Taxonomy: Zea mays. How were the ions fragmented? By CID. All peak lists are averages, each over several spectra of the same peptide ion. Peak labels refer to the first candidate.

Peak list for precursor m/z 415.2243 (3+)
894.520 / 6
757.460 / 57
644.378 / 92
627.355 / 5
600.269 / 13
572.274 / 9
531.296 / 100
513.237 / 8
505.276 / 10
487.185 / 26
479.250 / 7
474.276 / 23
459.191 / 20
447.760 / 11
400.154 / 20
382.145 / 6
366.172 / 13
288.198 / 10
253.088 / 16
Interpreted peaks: 288.198 = y2 +LR, 474.276 = y3 +W, 531.296 = y4 +G, 644.378 = y5 +L, 757.460 = y6 +I, 894.520 = y7 +H, 447.760 = y7++, 505.276 = y8++ +D, 487.185 = b4, 600.269 = b5 +I, 627.355 = y5-NH3, 459.191 = a4, 572.274 = a5, 253.088 = int DH, 366.172 = int DHI, 400.154 = int FDH, 479.250 = int DHIL, 513.237 = int FDHI
Sequence: SFDHILGWLR (99%)
Modifications: none
Chemical formula: C59H86N16O14
Theoretical neutral mass: 1242.6509 Da
Residues whose order the peaks leave open: S1-F2, L9-R10